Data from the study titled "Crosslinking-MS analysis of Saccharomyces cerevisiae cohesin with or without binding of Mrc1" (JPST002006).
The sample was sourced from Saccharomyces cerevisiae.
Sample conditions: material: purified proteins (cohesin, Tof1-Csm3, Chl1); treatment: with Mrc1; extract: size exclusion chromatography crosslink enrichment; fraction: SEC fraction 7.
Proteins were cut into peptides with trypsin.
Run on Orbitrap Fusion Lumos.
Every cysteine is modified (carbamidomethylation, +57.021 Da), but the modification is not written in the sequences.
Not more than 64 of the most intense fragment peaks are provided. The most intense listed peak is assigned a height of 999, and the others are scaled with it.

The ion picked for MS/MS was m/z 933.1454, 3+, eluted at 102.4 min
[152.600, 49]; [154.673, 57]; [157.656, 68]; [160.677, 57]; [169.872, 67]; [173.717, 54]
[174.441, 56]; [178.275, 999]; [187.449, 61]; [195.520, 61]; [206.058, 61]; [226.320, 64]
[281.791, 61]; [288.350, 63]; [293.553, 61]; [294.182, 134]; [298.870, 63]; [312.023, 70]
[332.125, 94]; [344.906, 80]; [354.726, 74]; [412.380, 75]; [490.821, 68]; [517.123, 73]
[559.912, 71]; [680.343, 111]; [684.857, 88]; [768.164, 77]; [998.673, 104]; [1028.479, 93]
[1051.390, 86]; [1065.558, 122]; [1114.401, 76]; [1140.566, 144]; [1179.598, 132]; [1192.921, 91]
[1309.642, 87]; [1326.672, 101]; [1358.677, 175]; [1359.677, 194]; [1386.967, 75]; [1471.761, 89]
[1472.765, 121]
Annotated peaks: y(2) (294.182); b(3)-H2O (332.125); y(9) (1065.558); b(10) (1140.566); y(10) (1179.598); y(11)-NH3 (1309.642); y(11) (1326.672); b(12) (1358.677); b(12) 13C (1359.677); b(13) (1471.761); b(13) 13C (1472.765)
Best candidate: DSFIAQDHILFALFNDSSIQQIFK
Confidence in the match: strong
PTMs: none | Monoisotopic mass: 2796.4123 Da | Bond coverage: 6 of 23 | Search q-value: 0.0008 | Protein: Heat shock protein 104 (HSP104, P31539) | Residues: 108-131 | Protein's organism: Saccharomyces cerevisiae